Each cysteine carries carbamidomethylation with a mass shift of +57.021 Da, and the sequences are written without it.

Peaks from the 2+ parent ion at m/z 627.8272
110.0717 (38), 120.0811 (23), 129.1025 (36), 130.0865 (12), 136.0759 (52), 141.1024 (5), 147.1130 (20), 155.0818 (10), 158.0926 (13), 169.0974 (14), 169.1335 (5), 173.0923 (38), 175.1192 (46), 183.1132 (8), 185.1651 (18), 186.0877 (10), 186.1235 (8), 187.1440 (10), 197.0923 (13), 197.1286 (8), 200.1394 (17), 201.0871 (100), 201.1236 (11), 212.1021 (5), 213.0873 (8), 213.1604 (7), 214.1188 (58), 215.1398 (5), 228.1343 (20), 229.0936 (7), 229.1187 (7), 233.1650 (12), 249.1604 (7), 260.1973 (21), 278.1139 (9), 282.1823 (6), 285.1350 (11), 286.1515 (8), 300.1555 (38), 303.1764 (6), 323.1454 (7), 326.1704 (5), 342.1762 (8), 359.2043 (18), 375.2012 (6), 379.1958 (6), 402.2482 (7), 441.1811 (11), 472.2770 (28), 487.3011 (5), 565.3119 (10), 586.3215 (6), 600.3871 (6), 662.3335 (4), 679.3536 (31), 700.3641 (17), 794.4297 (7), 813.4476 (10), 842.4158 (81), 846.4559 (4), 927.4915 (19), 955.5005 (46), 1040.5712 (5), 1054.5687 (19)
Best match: AEVIYNYVQR (confidence 0.99)
Mods: none
Elemental formula: C57H87N15O17
Theoretical neutral mass: 1253.6404 Da
Matched intensity: 52%
Bond coverage: 8 of 9
Precursor neutral mass: 1253.640 Da
Annotation:
136.0759  immonium Y
158.0926  y1-NH3
173.0923  a2
175.1192  y1
185.1651  int(VI-CO)
200.1394  int(VQ-CO)
201.0871  b2
201.1236  int(EV-CO)
213.1604  int(VI)
228.1343  int(VQ)
229.1187  int(EV)
278.1139  int(YN)
286.1515  y2-NH3
300.1555  b3
303.1764  y2
402.2482  y3
565.3119  y4
679.3536  y5
842.4158  y6
955.5005  y7
1054.5687  y8

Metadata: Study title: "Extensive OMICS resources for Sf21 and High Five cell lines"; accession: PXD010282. The study's record names Spodoptera frugiperda and Trichoplusia ni. Conditions of this sample: strain: Sf21; material: cells; extract: tryptic peptides, high pH reversed-phase prefractionated; method: MaxQuant Andromeda peak list, HCD FTMS. The protease here was trypsin. Multiply charged fragments may be listed at their singly charged m/z, since the data were charge-deconvoluted.